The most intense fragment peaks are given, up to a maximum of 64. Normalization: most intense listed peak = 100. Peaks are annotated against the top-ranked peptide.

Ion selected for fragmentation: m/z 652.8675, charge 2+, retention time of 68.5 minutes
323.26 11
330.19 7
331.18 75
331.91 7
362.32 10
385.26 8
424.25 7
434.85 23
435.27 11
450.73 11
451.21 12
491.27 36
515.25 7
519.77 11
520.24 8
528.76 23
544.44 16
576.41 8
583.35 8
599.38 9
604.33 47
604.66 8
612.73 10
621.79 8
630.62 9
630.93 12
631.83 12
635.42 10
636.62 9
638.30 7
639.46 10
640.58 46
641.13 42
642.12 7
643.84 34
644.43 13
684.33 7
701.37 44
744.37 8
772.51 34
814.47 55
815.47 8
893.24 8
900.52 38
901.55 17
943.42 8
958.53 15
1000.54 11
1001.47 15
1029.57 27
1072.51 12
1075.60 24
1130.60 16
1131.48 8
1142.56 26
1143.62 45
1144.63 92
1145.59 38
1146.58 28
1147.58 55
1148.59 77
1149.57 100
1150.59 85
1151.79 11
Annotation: 701.37 [y(6)], 814.47 [y(7) +L], 943.42 [y(8) +E], 362.32 [b(1) +(tmtpro)-G], 491.27 [b(2) +E], 772.51 [b(5) +LPA], 958.53 [b(6) +W], 1029.57 [b(7) +A], 1130.60 [b(8) +T], 330.19 [y(3)-17], 515.25 [y(4)-18], 684.33 [y(6)-17], 576.41 [a(3)], 744.37 [a(5)], 604.33 [y(5) or b(3)], 643.84 [p-18^2], 815.47 [y(7) iso1], 1131.48 [b(8) iso1]
Matches: {"(tmtpro)-GELPAWATR": "99%"}
Elemental formula: C53[13C]7H94N14[15N]2O16
Mass error: -0.4 ppm
Share of listed intensity explained: 25%
Backbone bonds with an ion: 7 of 8
Observed mass: 1303.720 Da

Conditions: Origin (species): Macaca mulatta. Sample conditions: run type: fraction series; material: seminal fluid; mixed conditions: pre-THC, moderate THC, heavy THC and post-discontinuation samples plus pooled reference. Digestion was done with trypsin. Instrument = Orbitrap Fusion. Fragments were measured at unit resolution, so match them within 0.5 m/z.